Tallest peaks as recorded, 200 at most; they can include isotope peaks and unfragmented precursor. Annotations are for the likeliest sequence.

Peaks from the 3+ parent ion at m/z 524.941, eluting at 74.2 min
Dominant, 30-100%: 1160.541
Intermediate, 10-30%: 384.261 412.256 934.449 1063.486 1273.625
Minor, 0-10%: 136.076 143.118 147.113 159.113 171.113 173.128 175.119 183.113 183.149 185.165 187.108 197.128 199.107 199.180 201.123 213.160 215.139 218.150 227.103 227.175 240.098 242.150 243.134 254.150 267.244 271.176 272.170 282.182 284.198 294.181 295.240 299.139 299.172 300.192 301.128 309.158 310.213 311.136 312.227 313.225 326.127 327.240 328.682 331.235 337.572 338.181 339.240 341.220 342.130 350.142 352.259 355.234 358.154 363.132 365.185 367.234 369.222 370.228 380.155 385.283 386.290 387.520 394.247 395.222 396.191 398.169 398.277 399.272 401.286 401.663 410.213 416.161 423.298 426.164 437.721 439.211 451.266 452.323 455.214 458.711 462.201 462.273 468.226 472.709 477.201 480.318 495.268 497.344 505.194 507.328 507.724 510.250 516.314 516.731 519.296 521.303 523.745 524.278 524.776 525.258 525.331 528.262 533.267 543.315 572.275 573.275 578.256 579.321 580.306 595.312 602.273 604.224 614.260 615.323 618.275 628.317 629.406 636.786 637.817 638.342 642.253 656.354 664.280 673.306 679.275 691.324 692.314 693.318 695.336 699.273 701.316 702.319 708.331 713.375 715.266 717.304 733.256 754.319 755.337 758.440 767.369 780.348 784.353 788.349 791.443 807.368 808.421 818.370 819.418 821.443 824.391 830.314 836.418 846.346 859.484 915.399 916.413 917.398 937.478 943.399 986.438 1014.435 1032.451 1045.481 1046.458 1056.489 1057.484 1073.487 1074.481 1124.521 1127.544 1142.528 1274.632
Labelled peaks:
y1 147.113
y2 218.150
y3 331.235
y4 462.273
y5 519.296
y6 656.354
y6²⁺ 328.682
y7 819.418
y7²⁺ 410.213
y8 934.449
y9 1063.486
y10 1160.541
y11 1273.625
b2 201.123
b3 300.192
y3-H2O 313.225
y9-H2O 1045.481
y9-NH3 1046.458
y10-H2O 1142.528
y11-H2O²⁺ 628.317
b2-H2O 183.113
b3-H2O 282.182
a2 173.128
internal SV-CO 159.113
internal VL-CO 185.165
internal SV 187.108
internal PE-CO 199.107
internal VL 213.160
internal PE 227.103
internal YH 301.128
internal VLP 310.213
internal HGM 326.127
internal PED 342.130
internal HGML 439.211
internal LPED 455.214
internal PEDY 505.194
internal PEDYH 642.253
internal PEDYHG 699.273
imm(Y) 136.076
y11 isotope 1274.632
Top hit: ISVLPEDYHGMLAK (prob. 99%)
Modifications: none | Calculated monoisotopic mass: 1571.8018 Da | Cleavages seen: 12 of 13 | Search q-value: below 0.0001 | Source protein: Transglutaminase-like domain-containing protein (g.37960, A0A1B6ERA5) | Location: 613-626 | Neutral mass: 1571.801 Da

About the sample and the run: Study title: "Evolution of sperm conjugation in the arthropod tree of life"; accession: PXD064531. Sample details: organism: Cuerna striata; material: spermatostyles (pooled from several males); extract: SDS-PAGE gel slice, in-gel tryptic digest; fraction: gel slice 2. Cleavage enzyme: trypsin. Mass spectrometer: Orbitrap Fusion Lumos.